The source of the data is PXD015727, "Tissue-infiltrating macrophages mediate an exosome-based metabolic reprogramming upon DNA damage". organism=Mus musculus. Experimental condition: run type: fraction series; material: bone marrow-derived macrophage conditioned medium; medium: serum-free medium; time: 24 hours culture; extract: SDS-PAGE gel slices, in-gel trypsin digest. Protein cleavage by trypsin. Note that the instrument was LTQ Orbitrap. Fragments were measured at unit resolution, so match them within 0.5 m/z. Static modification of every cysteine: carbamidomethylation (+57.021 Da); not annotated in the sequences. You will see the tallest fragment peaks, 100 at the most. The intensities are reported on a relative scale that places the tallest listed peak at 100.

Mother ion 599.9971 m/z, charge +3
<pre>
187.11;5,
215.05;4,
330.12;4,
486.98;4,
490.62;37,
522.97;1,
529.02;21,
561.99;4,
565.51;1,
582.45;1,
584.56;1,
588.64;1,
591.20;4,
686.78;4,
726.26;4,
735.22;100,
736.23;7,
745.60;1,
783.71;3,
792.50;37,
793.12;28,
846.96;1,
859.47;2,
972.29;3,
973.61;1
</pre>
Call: DVDPGEHYIIKTLGIK
Confidence in the match: 60%
Neutral mass: 1796.969 Da
Peak identities: 187.11 = a2, 215.05 = b2, 330.12 = b3, 490.62 = y13+++, 529.02 = y14+++, 686.78 = y12++, 735.22 = y13++, 792.50 = y14++